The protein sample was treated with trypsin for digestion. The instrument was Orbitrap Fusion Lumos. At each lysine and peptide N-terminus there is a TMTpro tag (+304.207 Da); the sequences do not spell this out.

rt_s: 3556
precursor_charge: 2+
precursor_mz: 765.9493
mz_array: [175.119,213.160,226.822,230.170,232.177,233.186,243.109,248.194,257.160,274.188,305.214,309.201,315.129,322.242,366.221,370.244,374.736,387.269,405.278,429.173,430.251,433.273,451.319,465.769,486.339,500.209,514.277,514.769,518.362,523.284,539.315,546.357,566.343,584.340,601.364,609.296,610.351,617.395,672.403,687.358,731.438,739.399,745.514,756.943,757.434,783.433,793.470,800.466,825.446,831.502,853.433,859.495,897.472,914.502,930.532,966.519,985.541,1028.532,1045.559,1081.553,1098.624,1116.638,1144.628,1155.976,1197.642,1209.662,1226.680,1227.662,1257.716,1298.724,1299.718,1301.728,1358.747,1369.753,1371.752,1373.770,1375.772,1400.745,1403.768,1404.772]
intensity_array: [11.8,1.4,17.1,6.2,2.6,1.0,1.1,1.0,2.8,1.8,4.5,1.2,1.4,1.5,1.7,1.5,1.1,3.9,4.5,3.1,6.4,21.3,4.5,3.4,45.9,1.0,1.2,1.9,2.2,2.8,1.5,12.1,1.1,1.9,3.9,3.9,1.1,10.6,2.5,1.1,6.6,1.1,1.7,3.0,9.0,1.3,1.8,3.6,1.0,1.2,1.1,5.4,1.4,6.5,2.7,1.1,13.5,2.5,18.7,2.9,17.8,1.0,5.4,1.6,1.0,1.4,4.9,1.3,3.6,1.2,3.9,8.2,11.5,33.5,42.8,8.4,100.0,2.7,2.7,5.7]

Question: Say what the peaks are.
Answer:
* 175.12 = y1
* 213.16 = internal VL
* 243.11 = internal NQ
* 257.16 = y2-NH3
* 274.19 = y2
* 305.21 = whole tag
* 315.13 = internal QAD
* 370.24 = y3-NH3
* 387.27 = y3
* 405.28 = a1
* 429.17 = internal NQAD
* 433.27 = b1
* 486.34 = y4
* 518.36 = a2
* 546.36 = b2
* 584.34 = y5-NH3
* 601.36 = y5
* 617.40 = b3
* 672.40 = y6
* 731.44 = b4
* 756.94 = prec-H2O++
* 757.43 = prec-NH3++
* 783.43 = y7-NH3
* 800.47 = y7
* 831.50 = a5
* 859.50 = b5
* 897.47 = y8-NH3
* 914.50 = y8
* 930.53 = b6
* 985.54 = y9
* 1028.53 = b7-NH3
* 1045.56 = b7
* 1098.62 = y10
* 1116.64 = a8
* 1144.63 = b8
* 1257.72 = b9

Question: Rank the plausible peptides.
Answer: QLANQADVLVR - almost certain, 99%
Probably mixed in: SFAENLDK/2 at m/z 766.43, with y1 451.32, b2 539.32, y2 566.34, b3 610.35, b4 739.40, y4 793.47, b5 853.43, b6 966.52, b7 1081.55